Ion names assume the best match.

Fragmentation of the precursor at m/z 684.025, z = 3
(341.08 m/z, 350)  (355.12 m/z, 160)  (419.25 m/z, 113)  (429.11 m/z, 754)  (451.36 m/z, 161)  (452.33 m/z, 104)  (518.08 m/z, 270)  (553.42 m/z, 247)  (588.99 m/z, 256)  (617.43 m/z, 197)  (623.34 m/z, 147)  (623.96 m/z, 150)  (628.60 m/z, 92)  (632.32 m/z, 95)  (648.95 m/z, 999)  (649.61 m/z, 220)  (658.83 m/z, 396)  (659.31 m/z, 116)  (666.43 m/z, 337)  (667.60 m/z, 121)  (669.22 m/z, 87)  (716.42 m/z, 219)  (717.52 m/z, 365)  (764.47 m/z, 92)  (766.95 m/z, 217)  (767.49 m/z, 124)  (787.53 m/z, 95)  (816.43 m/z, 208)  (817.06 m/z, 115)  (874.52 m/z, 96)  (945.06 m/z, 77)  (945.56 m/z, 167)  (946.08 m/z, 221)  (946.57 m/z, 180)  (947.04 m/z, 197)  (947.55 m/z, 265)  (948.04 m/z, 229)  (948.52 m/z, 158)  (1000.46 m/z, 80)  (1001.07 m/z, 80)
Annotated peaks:
y3 +DER: 419.25
y5 +VV: 617.43
y6 +V: 716.42
y8 +SA: 874.52
y9 +A: 945.56
b8 2+: 553.42
b9 2+ +A: 588.99
b10 2+ +S: 632.32
b12 2+ +AV: 717.52
b13 2+ +V: 766.95
b14 2+ +V: 816.43
b11-H2O 2+: 658.83
a5: 764.47
y4 or b7 2+: 518.08
y7 or y15 2+: 787.53
First choice: [+304.2071]-GDVESELAASAVVVDER (90%)
Modified residues: a TMTpro tag on the N-terminus; Chemical formula: C80[13C]7H145N21[15N]2O33; Calculated mass: 2049.0551 Da; Share of listed intensity explained: 35%; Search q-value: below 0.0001; Source protein: Periplasmic aromatic aldehyde oxidoreductase, molybdenum binding subunit YagR (KY5_0465c, A0A291Q1S9); Residues: 166-182; Organism: Streptomyces formicae; Measured neutral mass: 2049.053 Da

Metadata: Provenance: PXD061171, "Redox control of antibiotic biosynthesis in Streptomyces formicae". The sample originates from Streptomyces formicae. Sample conditions: material: whole-cell biomass; medium: SFM agar; time: 5 days growth. Proteolytic enzyme: trypsin. Fragment spectra were generated by CID and measured on Orbitrap Eclipse. Fragment tolerance: 0.5 m/z.